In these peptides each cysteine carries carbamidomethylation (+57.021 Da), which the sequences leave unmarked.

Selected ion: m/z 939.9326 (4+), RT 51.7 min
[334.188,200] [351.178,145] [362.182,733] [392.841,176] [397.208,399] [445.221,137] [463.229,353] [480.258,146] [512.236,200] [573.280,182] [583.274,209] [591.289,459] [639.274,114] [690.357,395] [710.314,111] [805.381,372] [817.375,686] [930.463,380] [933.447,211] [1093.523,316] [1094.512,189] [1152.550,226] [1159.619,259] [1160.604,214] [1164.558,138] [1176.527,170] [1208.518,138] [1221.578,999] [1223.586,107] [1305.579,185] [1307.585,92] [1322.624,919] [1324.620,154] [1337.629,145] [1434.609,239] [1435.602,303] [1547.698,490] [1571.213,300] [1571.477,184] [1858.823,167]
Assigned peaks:
397.208	y3
512.236	y4
583.274	y5
817.375	y7
930.463	y8
1093.523	y9
1164.558	y10
1221.578	y11
1322.624	y12
362.182	b3
463.229	b4
591.289	b5
690.357	b6
805.381	b7
933.447	b8
1176.527	b10
1305.579	b11
1434.609	b12
1547.698	b13
445.221	b4-H2O
573.280	b5-H2O
334.188	a3
351.178	internal HNV
480.258	internal LHTQ
1435.602	b12 isotope
Call: (-17.03)-QLHTQVDQNEEEIHNVPSESHTGAYISFADYSK (confidence 99%)
Modified residues: cyclisation to pyroglutamate on the N-terminus
Formula: C163H238N44O59
Intensity explained: 78%
Bond coverage: 19 of 32
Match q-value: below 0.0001
Protein: Putative rhoptry associated membrane antigen (A0A3Q0KHA7)
Location: 373-405
Measured neutral mass: 3755.701 Da
Probably co-isolated: DLENANASLELAETSM(+15.99)R, 2+, precursor 940.44. Ions: y5 639.274, y6 710.314, y10 1152.550, y11 1223.586, y12 1337.629

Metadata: Sample origin: Schistosoma mansoni. Experimental condition: material: esophageal fragment; time: adult, 45 days after mouse infection. Protease used: trypsin.